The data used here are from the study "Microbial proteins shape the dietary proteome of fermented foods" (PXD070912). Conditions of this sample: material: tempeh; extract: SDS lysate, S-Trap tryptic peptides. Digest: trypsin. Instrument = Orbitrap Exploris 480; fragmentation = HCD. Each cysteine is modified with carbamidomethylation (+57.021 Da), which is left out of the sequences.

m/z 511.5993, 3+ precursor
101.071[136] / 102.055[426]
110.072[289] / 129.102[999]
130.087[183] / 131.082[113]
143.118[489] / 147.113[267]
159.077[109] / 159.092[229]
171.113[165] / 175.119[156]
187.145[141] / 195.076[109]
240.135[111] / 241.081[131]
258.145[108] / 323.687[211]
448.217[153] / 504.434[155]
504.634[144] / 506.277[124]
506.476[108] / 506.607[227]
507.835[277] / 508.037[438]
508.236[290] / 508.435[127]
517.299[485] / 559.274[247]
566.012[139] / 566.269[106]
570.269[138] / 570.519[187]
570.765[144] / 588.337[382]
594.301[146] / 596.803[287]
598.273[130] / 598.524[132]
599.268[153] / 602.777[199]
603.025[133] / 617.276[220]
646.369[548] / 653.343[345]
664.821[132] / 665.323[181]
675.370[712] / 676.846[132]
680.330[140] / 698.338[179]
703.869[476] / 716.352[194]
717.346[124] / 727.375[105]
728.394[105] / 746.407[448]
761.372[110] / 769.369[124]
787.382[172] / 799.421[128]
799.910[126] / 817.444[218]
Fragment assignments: {"y1 +K": 147.113, "y5": 517.299, "y6 +A": 588.337, "y7 +S": 675.370, "y8 +A": 746.407, "y9 +A": 817.444, "b2 +EK": 258.145, "b5 +TEE": 617.276, "b6 +V": 716.352, "b7 +A": 787.382, "y1-H2O": 129.102, "y1-NH3": 130.087, "y8-H2O": 728.394, "b2-H2O": 240.135, "b5-H2O": 599.268, "b6-H2O": 698.338, "b7-H2O": 769.369, "a1": 102.055}
Suggested sequence: EKTEEVAASAGEALK
Match confidence: 0.99
Alternative assignments: -
Mods: none
Calculated monoisotopic mass: 1531.7730 Da
Share of listed intensity explained: 38%
Bond coverage: 8 of 14
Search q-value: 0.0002
Order not shown by the fragments: E1-K2, T3-E5, G11-L14